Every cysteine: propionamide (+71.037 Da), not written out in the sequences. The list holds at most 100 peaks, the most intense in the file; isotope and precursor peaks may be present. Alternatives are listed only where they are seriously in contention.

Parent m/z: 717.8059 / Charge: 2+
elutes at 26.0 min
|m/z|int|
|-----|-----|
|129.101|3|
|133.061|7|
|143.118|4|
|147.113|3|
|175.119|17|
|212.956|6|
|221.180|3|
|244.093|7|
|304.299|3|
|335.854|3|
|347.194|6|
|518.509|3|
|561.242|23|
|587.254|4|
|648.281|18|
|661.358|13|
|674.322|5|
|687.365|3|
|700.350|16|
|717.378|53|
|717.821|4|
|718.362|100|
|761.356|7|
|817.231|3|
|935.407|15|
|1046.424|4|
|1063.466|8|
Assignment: DQQQCLSPCDR
Confidence: confident, 99%
Formula: C55H91N19O22S2
Calculated monoisotopic mass: 1433.6027 Da
Precursor error: -3.8 ppm
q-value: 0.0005
Protein match: Low-density lipoprotein receptor-related protein 2 (LRP2, F1N6H1)
Location: 2642-2652
Taxon: Bos taurus
Observed mass: 1433.597 Da
Marked peaks: 561.242: y4, 648.281: y5, 175.119: y1, 935.407: y7, 1063.466: y8, 761.356: y6, 244.093: b2, 1046.424: y8-17, 587.254: y9-18^2

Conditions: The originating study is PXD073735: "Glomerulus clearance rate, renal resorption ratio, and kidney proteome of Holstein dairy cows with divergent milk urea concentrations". The material is from Bos taurus. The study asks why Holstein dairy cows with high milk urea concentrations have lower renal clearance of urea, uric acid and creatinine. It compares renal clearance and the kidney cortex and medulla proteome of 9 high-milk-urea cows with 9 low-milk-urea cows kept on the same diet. Experimental condition: strain: German Holstein; material: kidney cortex and medulla; medium: total mixed ration, 15% crude protein. The protease here was trypsin. Instrument used: Q Exactive HF.